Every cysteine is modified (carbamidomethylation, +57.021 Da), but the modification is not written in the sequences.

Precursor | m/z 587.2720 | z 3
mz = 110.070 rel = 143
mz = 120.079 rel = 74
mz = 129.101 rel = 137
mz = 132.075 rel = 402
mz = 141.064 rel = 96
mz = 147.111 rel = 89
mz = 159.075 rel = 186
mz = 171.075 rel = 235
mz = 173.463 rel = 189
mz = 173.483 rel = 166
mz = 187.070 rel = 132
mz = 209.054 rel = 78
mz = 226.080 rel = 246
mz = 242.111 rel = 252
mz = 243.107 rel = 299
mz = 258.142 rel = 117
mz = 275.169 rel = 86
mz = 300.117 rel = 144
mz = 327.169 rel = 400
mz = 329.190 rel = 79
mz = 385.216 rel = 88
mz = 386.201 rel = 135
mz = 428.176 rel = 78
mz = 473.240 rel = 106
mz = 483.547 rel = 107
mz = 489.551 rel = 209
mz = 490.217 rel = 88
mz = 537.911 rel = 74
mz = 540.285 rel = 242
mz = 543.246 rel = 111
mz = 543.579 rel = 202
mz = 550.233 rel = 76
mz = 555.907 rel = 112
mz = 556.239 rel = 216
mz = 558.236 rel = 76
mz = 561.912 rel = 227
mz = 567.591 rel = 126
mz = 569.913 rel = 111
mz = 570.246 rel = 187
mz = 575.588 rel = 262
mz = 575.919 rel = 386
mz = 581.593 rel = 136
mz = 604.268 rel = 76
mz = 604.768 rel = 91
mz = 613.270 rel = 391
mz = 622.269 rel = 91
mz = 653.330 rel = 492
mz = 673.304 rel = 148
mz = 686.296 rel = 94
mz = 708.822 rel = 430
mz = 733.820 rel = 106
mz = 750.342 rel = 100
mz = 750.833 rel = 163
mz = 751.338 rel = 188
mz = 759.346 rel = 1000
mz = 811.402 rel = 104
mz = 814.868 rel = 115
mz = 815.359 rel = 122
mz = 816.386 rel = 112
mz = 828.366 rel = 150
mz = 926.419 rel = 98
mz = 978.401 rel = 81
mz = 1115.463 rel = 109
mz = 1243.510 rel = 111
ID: NQTAERDEFEHQQK
Conf.: very high
Next best: none
Formula: C72H110N24O28
Precursor error: +1.2 ppm
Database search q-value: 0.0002
Measured neutral mass: 1758.794 Da
What each peak is:
mz = 110.070 rel = 143 label = imm H
mz = 120.079 rel = 74 label = imm F
mz = 129.101 rel = 137 label = y1-H2O
mz = 132.075 rel = 402 label = unassigned
mz = 141.064 rel = 96 label = unassigned
mz = 147.111 rel = 89 label = y1
mz = 159.075 rel = 186 label = unassigned
mz = 171.075 rel = 235 label = unassigned
mz = 173.463 rel = 189 label = unassigned
mz = 173.483 rel = 166 label = unassigned
mz = 187.070 rel = 132 label = unassigned
mz = 209.054 rel = 78 label = unassigned
mz = 226.080 rel = 246 label = b2-NH3
mz = 242.111 rel = 252 label = unassigned
mz = 243.107 rel = 299 label = b2
mz = 258.142 rel = 117 label = y2-NH3
mz = 275.169 rel = 86 label = y2
mz = 300.117 rel = 144 label = unassigned
mz = 327.169 rel = 400 label = unassigned
mz = 329.190 rel = 79 label = unassigned
mz = 385.216 rel = 88 label = y3-H2O
mz = 386.201 rel = 135 label = y3-NH3
mz = 428.176 rel = 78 label = unassigned
mz = 473.240 rel = 106 label = unassigned
mz = 483.547 rel = 107 label = unassigned
mz = 489.551 rel = 209 label = unassigned
mz = 490.217 rel = 88 label = unassigned
mz = 537.911 rel = 74 label = unassigned
mz = 540.285 rel = 242 label = y4
mz = 543.246 rel = 111 label = unassigned
mz = 543.579 rel = 202 label = unassigned
mz = 550.233 rel = 76 label = unassigned
mz = 555.907 rel = 112 label = unassigned
mz = 556.239 rel = 216 label = unassigned
mz = 558.236 rel = 76 label = unassigned
mz = 561.912 rel = 227 label = unassigned
mz = 567.591 rel = 126 label = unassigned
mz = 569.913 rel = 111 label = unassigned
mz = 570.246 rel = 187 label = unassigned
mz = 575.588 rel = 262 label = unassigned
mz = 575.919 rel = 386 label = unassigned
mz = 581.593 rel = 136 label = prec-NH3^3+
mz = 604.268 rel = 76 label = unassigned
mz = 604.768 rel = 91 label = unassigned
mz = 613.270 rel = 391 label = unassigned
mz = 622.269 rel = 91 label = unassigned
mz = 653.330 rel = 492 label = unassigned
mz = 673.304 rel = 148 label = y10^2+
mz = 686.296 rel = 94 label = unassigned
mz = 708.822 rel = 430 label = y11^2+
mz = 733.820 rel = 106 label = unassigned
mz = 750.342 rel = 100 label = y12-H2O^2+
mz = 750.833 rel = 163 label = y12-NH3^2+
mz = 751.338 rel = 188 label = y12-NH3^2+ 13C
mz = 759.346 rel = 1000 label = y12^2+
mz = 811.402 rel = 104 label = unassigned
mz = 814.868 rel = 115 label = y13-NH3^2+
mz = 815.359 rel = 122 label = b7
mz = 816.386 rel = 112 label = y6
mz = 828.366 rel = 150 label = unassigned
mz = 926.419 rel = 98 label = unassigned
mz = 978.401 rel = 81 label = unassigned
mz = 1115.463 rel = 109 label = unassigned
mz = 1243.510 rel = 111 label = unassigned

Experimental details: The origin of the sample is Labeo rohita. SDS lysis, FASP trypsin digestion, C18 tip cleanup; 1 ug peptides on Easy-nLC 1200 with Orbitrap Fusion, 120 min gradient, DDA, label-free quantification. Conditions of this sample: material: intestine tissue; treatment: vehicle (PBS injection); time: 48 hours post infection. Protease used: trypsin. MS2 spectra: HCD, acquired on Orbitrap Fusion.